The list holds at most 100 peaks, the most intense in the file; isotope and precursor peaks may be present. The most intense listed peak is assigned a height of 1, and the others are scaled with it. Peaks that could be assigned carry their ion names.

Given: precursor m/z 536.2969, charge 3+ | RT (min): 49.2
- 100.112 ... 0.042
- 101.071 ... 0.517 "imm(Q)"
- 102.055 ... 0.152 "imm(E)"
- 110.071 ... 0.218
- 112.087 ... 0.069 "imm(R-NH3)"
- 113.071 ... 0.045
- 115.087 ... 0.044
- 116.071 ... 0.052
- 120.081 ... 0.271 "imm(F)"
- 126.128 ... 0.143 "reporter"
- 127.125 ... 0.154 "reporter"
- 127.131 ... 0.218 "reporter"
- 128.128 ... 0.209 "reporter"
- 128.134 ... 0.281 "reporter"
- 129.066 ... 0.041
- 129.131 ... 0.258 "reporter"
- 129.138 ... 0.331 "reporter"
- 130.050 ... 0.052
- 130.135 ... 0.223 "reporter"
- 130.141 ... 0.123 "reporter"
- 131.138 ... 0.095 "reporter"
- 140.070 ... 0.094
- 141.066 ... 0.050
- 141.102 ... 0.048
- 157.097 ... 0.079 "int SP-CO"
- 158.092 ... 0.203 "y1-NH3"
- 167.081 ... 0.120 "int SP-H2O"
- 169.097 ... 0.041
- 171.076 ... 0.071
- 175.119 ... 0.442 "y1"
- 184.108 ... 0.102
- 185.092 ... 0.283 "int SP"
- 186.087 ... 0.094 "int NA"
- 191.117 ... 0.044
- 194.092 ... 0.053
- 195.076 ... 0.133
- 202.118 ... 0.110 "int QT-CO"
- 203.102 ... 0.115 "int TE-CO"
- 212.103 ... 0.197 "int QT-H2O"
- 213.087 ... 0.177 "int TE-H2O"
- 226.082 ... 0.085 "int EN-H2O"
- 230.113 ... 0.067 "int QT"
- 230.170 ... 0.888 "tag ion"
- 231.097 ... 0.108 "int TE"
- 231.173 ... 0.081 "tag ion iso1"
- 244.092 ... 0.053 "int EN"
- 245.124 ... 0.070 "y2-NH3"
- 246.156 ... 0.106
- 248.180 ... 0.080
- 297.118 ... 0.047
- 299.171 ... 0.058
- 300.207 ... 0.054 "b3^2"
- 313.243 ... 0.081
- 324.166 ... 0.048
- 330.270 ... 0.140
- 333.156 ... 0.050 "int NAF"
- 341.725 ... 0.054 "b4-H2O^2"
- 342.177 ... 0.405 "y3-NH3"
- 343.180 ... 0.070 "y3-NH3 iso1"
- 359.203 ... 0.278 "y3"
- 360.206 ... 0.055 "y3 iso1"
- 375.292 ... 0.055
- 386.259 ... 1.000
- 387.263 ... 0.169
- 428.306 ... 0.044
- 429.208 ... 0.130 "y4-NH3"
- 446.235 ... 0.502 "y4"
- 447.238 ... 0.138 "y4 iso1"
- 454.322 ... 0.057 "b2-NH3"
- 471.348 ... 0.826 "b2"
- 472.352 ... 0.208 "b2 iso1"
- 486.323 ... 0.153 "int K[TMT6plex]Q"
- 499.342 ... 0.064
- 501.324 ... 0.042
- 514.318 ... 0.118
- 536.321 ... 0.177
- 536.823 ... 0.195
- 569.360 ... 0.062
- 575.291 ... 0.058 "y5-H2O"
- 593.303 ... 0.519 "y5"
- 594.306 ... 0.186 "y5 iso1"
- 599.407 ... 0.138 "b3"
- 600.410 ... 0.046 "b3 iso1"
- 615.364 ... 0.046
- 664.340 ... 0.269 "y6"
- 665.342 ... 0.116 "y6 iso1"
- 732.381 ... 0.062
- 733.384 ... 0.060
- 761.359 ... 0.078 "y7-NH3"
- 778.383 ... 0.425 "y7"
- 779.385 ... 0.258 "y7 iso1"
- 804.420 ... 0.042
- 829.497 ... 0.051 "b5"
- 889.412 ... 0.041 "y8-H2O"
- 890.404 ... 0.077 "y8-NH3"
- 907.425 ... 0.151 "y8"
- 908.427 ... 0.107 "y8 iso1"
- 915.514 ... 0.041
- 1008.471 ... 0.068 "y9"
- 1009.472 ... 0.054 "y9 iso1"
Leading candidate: LK[TMT6plex]QTENAFSPSR
Assignment confidence: 99%
Mods: a TMT 6/10/11-plex tag on K2; Calculated mass: 1605.8678 Da; Source protein: Caldesmon 1 (Cald1, E9QA16); Residues: 246-257; Protein's organism: Mus musculus; Precursor neutral mass: 1605.869 Da; Order taken from the database: L1-K2, P10-S11

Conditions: The analysed material came from Mus musculus. Sample details: material: primary lung fibroblasts; tmt channels: control, hypoosmotic, hyperosmotic, low temperature, high temperature (duplicates) mixed in one run. Enzyme used for proteolysis: trypsin. Instrument used: Q Exactive. Fragmentation used: HCD.